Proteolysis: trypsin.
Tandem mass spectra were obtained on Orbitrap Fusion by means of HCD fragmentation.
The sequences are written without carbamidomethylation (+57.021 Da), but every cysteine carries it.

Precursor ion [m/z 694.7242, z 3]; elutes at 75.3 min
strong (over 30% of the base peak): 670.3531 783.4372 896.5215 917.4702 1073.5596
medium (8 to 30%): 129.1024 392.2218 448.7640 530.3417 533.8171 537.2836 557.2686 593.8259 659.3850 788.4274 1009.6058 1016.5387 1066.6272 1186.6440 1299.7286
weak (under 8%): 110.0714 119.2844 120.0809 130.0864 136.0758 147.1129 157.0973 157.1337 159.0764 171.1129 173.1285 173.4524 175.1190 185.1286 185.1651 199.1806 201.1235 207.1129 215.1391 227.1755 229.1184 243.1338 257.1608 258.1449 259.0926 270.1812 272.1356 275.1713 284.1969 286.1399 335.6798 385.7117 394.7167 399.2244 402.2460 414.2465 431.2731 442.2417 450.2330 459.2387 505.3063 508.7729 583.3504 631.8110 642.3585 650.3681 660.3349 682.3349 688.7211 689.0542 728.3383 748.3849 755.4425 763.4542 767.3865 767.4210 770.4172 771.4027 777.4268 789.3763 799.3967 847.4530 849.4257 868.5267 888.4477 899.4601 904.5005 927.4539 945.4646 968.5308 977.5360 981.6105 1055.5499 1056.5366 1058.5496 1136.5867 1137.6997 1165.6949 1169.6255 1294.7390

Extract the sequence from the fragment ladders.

The neutral mass of the precursor (m/z 694.7242, 3+) is 2081.151 Da.

With water plus a proton (19.018) as the starting point, the y ladder from the C-terminus reads:
y1 147.1129: +128.0951 = K
y2 275.1713: +128.0584 = Q
y3 431.2731: +156.1018 = R
y4 530.3417: +99.0686 = V
y5 659.3850: +129.0433 = E
y6 788.4274: +129.0424 = E
y7 917.4702: +129.0428 = E
y8 1016.5387: +99.0685 = V
y9 1073.5596: +57.0209 = G
y10 1186.6440: +113.0844 = L/I
y11 1299.7286: +113.0846 = L/I
Interval from the last y ion to the full peptide (MH+): 782.43 = a gap (residues unknown)

Here is the b series, read from the N-terminus and starting from a proton (1.007):
b2 272.1356: +271.1283 = a gap that fits D + R (order open)
b4 442.2417: +170.1061 = a gap that fits A + V, or G + L/I (order open)
b5 557.2686: +115.0269 = D
b6 670.3531: +113.0845 = L/I
b7 783.4372: +113.0841 = L/I
b8 896.5215: +113.0843 = L/I
b9 1009.6058: +113.0843 = L/I
b10 1066.6272: +57.0214 = G
b11 1165.6949: +99.0677 = V
b12 1294.7390: +129.0441 = E

So far the sequence reads [271.1283][170.1061]DLLLLGVEEEVRQK, with masses in place of the unread parts. L = Leu or Ile.

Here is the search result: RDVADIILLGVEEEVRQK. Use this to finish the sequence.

271.1283 = RD (calculated 271.128)
170.1061 = VA (calculated 170.106)
Its calculated mass is 2081.148 Da, and the precursor gives 2081.151.

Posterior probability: 0.99
Peak labels:
- y1, 147.1129
- y2, 275.1713
- y3, 431.2731
- y4, 530.3417
- y5, 659.3850
- y6, 788.4274
- y6++, 394.7167
- y7, 917.4702
- y7++, 459.2387
- y8, 1016.5387
- y8++, 508.7729
- y9, 1073.5596
- y9++, 537.2836
- y10, 1186.6440
- y10++, 593.8259
- y11, 1299.7286
- y11++, 650.3681
- y13++, 763.4542
- b2, 272.1356
- b4, 442.2417
- b5, 557.2686
- b6, 670.3531
- b6++, 335.6798
- b7, 783.4372
- b7++, 392.2218
- b8, 896.5215
- b8++, 448.7640
- b9, 1009.6058
- b9++, 505.3063
- b10, 1066.6272
- b10++, 533.8171
- b11, 1165.6949
- b11++, 583.3504
- b12, 1294.7390
- b16++, 904.5005
- b17++, 968.5308
- y1-H2O, 129.1024
- y1-NH3, 130.0864
- y2-NH3, 258.1449
- y3-NH3, 414.2465
- y4-NH3++, 257.1608
- y5-NH3, 642.3585
- y6-H2O, 770.4172
- y6-NH3, 771.4027
- y6-H2O++, 385.7117
- y7-H2O, 899.4601
- y7-H2O++, 450.2330
- y9-H2O, 1055.5499
- y9-NH3, 1056.5366
- y10-NH3, 1169.6255
- a7, 755.4425
- a8, 868.5267
- a9, 981.6105
- a11, 1137.6997
- parent-H2O+++, 688.7211
- parent-NH3+++, 689.0542
- internal GV, 157.0973
- internal VA, 171.1129
- internal II-CO, 199.1806
- internal DI-CO, 201.1235
- internal II, 227.1755
- internal DI, 229.1184
- internal EE, 259.0926
- internal LGV, 270.1812
- internal LLG, 284.1969
- internal DVA, 286.1399
- internal VADI, 399.2244